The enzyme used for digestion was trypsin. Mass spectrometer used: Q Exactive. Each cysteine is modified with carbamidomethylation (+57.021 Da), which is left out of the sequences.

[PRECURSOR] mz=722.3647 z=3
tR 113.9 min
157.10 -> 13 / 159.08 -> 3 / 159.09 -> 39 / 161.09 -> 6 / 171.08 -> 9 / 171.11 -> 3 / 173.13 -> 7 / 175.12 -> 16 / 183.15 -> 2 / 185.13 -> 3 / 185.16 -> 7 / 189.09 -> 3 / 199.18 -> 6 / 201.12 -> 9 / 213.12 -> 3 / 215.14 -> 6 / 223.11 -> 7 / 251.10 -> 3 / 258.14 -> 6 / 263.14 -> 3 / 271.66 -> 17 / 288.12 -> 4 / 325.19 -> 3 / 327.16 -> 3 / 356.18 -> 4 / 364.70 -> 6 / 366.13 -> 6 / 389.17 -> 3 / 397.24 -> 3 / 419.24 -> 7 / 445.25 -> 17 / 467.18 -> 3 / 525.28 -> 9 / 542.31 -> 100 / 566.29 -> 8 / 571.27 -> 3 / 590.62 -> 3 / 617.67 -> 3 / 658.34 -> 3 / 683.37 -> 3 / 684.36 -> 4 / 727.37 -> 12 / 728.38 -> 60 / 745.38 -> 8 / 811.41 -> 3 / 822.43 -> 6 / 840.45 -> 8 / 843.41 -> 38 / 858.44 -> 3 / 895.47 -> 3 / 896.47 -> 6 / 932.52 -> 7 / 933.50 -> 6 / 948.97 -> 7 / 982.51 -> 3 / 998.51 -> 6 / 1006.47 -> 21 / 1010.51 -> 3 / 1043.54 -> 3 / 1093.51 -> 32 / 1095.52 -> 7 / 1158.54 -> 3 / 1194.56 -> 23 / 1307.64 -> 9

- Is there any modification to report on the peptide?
  Negative.

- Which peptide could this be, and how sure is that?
  GVTSEALSLLTSYDWPGNVR
Certainty: almost certain, 99%

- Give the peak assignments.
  {"y5": 542.31, "y6": 728.38, "imm W": 159.09, "y7": 843.41, "y9": 1093.51, "y10": 1194.56, "y8": 1006.47, "y5++": 271.66, "y4": 445.25, "y1": 175.12, "b2": 157.10, "b8-H2O": 727.37, "internal VT": 201.12, "y11": 1307.64, "internal TS-H2O": 171.08, "y5-NH3": 525.28, "b9-H2O": 840.45, "b8": 745.38, "internal SY-CO": 223.11, "internal VT-CO": 173.13, "internal SYD": 366.13, "internal LT": 215.14, "b3": 258.14, "internal TS-CO": 161.09, "y6++": 364.70, "internal SEA": 288.12, "y6-NH3++": 356.18, "internal TSYD": 467.18, "internal TSEA": 389.17, "internal TS": 189.09, "internal SY": 251.10, "internal AL": 185.13, "b7": 658.34, "b4-H2O": 327.16}